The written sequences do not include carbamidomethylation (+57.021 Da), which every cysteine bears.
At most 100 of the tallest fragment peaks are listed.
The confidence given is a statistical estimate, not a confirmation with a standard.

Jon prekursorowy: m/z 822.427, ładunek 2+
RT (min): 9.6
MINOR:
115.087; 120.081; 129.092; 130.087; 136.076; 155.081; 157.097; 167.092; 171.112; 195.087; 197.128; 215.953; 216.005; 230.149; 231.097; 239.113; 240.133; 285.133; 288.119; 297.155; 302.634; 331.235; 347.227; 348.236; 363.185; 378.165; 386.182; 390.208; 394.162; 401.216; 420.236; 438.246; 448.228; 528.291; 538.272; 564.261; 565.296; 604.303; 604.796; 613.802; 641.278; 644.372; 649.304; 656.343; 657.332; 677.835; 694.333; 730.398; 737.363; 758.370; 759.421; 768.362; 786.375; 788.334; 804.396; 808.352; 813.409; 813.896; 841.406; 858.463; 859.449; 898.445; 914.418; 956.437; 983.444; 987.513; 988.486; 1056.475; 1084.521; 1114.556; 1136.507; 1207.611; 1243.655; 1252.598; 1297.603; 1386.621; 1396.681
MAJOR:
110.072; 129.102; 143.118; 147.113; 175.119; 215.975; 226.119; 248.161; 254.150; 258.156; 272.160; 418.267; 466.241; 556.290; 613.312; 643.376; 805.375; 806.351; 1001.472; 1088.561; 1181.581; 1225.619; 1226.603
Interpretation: GITFHTEQSPQAVTK
Est. probability: 99%
Molecular formula: C72H114N20O24 | Calculated monoisotopic mass: 1642.8315 Da | Share of listed intensity explained: 58% | Bonds covered: 12 of 14 | From protein: Glutathione reductase (LOC100834653, I1H9E5) | Organism: Brachypodium distachyon | Observed mass: 1642.839 Da | Stretches of unproven order: G1-I2, P10-Q11
Peaks accounted for: immonium H (110.072), immonium F (120.081), y1-H2O (129.102), y1-NH3 (130.087), a2 (143.118), y1 (147.113), b2 (171.112), int(PQ) (226.119), y2-H2O (230.149), int(TE) (231.097), int(HT) (239.113), y2 (248.161), b3-H2O (254.150), b3 (272.160), int(FH) (285.133), int(PQA) (297.155), y3 (347.227), int(TFH) (386.182), b4-H2O (401.216), y4 (418.267), a5 (528.291), b5-H2O (538.272), b5 (556.290), y11-H2O 2+ (604.303), b11-H2O 2+ (604.796), y11 2+ (613.312), b11 2+ (613.802), y6 (643.376), b12 2+ (649.304), b6 (657.332), y12-H2O 2+ (677.835), y7 (730.398), y13 2+ (737.363), b7-H2O (768.362), b7 (786.375), precursor-H2O 2+ (813.409), precursor-NH3 2+ (813.896), y8 (858.463), b9-H2O (983.444), y9 (987.513), b9 (1001.472), y10 (1088.561), y11-H2O (1207.611), y11 (1225.619), b11 (1226.603), b12 (1297.603), b13 (1396.681)

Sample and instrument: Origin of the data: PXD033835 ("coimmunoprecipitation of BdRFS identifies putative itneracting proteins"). Source species: Brachypodium distachyon. enzyme=trypsin. For these measurements the instrument was Q Exactive HF and fragmentation was done by HCD.